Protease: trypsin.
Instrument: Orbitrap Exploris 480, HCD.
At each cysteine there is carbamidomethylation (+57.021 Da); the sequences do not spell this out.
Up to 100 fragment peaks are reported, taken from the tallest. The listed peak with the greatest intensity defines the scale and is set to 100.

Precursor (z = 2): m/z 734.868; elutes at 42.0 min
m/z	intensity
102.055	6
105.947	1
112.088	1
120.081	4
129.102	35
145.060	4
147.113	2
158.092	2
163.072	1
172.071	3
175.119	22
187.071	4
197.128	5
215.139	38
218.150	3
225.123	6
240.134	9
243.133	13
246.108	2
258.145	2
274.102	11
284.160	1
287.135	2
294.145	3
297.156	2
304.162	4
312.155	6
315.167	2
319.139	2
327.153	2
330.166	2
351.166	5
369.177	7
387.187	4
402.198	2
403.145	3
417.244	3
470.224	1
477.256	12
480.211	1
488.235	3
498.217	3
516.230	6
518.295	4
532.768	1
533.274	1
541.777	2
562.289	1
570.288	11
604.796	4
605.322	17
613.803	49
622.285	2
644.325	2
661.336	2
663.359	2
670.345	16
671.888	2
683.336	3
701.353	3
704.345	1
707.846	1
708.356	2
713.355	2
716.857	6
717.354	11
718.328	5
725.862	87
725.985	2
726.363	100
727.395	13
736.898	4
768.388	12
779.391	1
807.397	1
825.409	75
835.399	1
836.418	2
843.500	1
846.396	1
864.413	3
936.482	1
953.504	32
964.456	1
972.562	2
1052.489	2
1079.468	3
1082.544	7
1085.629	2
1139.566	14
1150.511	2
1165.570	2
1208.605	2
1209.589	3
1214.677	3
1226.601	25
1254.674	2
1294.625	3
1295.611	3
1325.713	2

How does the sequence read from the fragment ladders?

Precursor: m/z 734.868; charge: 2+; neutral mass: 1467.721 Da.

Series: y; read from: C-terminus; start: water plus a proton (19.018):
y1 175.119: +156.101 = R
y2 304.162: +129.043 = E
y3 417.244: +113.082 = L/I
y4 518.295: +101.051 = T
y5 605.322: +87.027 = S
y6 768.388: +163.066 = Y
y7 825.409: +57.021 = G
y8 953.504: +128.095 = K
y9 1082.544: +129.040 = E
y10 1139.566: +57.022 = G
y11 1226.601: +87.035 = S
Step from the last y ion to MH+: 242.13 = a mass that would fit E + L/I, or K + N

With a proton (1.007) as the starting point, the b ladder from the N-terminus reads:
b2 243.133: +242.126 = a mass that would fit E + L/I, or K + N
b3 330.166: +87.033 = S
b4 387.187: +57.021 = G
b5 516.230: +129.043 = E
b6 644.325: +128.095 = K
b7 701.353: +57.028 = G
b8 864.413: +163.060 = Y
b10 1052.489: +188.076 = a mass that would fit G + M, or S + T
b11 1165.570: +113.081 = L/I
b12 1294.625: +129.055 = E
From the last b ion to the whole peptide (MH+, less water): 156.09 = R

From these steps alone: [242.126]SGEKGYSTLER. Each L may be isoleucine.

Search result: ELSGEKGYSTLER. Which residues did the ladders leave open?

242.126 = EL (calculated 242.127)
Total: 1467.721 Da calculated, 1467.721 Da from the precursor.

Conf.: 99%
Peak annotations: 175.119 = y1; 304.162 = y2; 417.244 = y3; 518.295 = y4; 605.322 = y5; 768.388 = y6; 825.409 = y7; 953.504 = y8; 477.256 = y8(2+); 1082.544 = y9; 541.777 = y9(2+); 1139.566 = y10; 570.288 = y10(2+); 1226.601 = y11; 613.803 = y11(2+); 670.345 = y12(2+); 243.133 = b2; 330.166 = b3; 387.187 = b4; 516.230 = b5; 644.325 = b6; 701.353 = b7; 864.413 = b8; 1052.489 = b10; 1165.570 = b11; 1294.625 = b12; 158.092 = y1-17; 287.135 = y2-17; 807.397 = y7-18; 936.482 = y8-17; 532.768 = y9-18(2+); 604.796 = y11-18(2+); 661.336 = y12-18(2+); 225.123 = b2-18; 312.155 = b3-18; 369.177 = b4-18; 498.217 = b5-18; 683.336 = b7-18; 846.396 = b8-18; 102.055 = a1; 215.139 = a2; 488.235 = a5; 836.418 = a8; 725.862 = p-18(2+); 145.060 = int(SG); 187.071 = int(GE); 240.134 = int(EK-18); 258.145 = int(EK); 274.102 = int(SGE); 297.156 = int(GEK-18); 315.167 = int(GEK); 402.198 = int(SGEK); 112.088 = imm(R-17); 533.274 = y9-18(2+) isotope; 726.363 = p-18(2+) isotope